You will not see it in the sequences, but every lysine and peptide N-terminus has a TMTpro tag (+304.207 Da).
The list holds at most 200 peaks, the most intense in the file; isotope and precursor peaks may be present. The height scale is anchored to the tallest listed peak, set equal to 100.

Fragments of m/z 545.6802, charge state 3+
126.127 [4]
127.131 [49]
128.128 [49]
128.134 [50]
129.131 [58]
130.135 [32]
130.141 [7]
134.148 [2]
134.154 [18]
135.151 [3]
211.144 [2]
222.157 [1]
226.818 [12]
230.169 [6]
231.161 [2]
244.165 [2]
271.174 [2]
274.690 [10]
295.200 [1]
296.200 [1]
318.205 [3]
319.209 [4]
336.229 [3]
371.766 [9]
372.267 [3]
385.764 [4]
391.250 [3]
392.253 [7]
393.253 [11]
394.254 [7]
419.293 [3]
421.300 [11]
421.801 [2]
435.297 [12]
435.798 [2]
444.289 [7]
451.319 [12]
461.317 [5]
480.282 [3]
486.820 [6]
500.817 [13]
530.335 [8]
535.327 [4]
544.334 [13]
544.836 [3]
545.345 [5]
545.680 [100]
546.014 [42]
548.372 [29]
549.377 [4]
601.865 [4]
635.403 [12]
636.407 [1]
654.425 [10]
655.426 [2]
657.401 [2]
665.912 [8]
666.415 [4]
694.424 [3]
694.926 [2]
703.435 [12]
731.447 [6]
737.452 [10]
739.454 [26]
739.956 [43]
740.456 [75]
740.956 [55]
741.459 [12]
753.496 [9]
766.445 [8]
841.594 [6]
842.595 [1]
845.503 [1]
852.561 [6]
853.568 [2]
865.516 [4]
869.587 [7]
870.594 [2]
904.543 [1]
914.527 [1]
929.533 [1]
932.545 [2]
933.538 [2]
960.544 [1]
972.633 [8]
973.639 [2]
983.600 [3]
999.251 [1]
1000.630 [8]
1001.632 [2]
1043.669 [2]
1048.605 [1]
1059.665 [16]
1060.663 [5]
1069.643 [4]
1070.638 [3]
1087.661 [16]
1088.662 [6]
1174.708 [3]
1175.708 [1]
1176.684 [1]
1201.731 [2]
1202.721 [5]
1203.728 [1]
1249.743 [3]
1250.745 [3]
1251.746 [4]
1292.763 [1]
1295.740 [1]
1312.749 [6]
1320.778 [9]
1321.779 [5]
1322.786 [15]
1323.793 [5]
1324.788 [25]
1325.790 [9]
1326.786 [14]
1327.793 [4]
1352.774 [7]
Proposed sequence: RPLVVMSPK
Certainty: 99%
Lower-ranked matches: none close
Molecular formula: C62[13C]14H133N15[15N]4O17S | Monoisotopic mass: 1634.0199 Da | Intensity explained: 57% | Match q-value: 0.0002
Peak annotations:
ion	m/z
y1	451.319
y2	548.372
y2(2+)	274.690
y3	635.403
y3(2+)	318.205
y4	766.445
y5	865.516
y8	1174.708
b1	461.317
b1(2+)	231.161
b3(2+)	336.229
b4(2+)	385.764
b5	869.587
b5(2+)	435.297
b6	1000.630
b6(2+)	500.817
b7	1087.661
y7-H2O(2+)	530.335
b2-NH3(2+)	271.174
b3-NH3	654.425
b4-NH3	753.496
b5-NH3	852.561
b6-NH3	983.600
b7-H2O	1069.643
b7-H2O(2+)	535.327
a5	841.594
a6	972.633
a7	1059.665
precursor(3+)	545.680
reporter ion	126.127
reporter ion	127.131
reporter ion	128.128
reporter ion	128.134
reporter ion	129.131
reporter ion	130.135
reporter ion	130.141
reporter ion	134.148
reporter ion	134.154
reporter ion	135.151
b5(2+) 13C	435.798
precursor(3+) 13C	546.014
y2 13C	549.377
y3 13C	636.407
b3-NH3 13C	655.426
a5 13C	842.595
b5-NH3 13C	853.568
b5 13C	870.594
a6 13C	973.639
b6 13C	1001.632
a7 13C	1060.663
b7-H2O 13C	1070.638
b7 13C	1088.662
y8 13C	1175.708

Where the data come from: Cleavage enzyme: trypsin. MS/MS acquired on Orbitrap Fusion Lumos.